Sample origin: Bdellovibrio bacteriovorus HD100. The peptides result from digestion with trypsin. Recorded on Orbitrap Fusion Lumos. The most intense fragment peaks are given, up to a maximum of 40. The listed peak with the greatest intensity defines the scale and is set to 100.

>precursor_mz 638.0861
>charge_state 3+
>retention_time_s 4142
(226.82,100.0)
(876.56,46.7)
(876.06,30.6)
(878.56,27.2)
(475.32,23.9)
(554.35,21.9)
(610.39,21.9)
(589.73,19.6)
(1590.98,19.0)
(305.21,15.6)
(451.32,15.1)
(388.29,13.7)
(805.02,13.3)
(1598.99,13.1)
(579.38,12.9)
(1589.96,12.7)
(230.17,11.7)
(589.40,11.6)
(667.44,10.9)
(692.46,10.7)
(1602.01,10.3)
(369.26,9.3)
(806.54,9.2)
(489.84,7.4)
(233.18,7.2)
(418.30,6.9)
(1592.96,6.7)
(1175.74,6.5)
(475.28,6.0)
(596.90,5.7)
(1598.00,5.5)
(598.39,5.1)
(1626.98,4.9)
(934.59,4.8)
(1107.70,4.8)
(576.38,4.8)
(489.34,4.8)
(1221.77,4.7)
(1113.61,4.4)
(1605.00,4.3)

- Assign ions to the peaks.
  {"554.35": "b4^2", "305.21": "tag ion", "579.38": "y2", "667.44": "b6^2", "692.46": "y3", "369.26": "b1^2", "489.84": "b3^2", "1175.74": "y7", "934.59": "y5", "1107.70": "b4"}

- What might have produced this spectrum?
  [+304.2071]-K[+304.2071]IQELLK[+304.2071]Q (almost certain, 98%)

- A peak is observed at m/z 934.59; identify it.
  At m/z 934.59 the ion is y5, which denotes the last 5 residues (ELLKQ), charge 1+.

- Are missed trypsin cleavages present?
  2, namely after K1 and K7.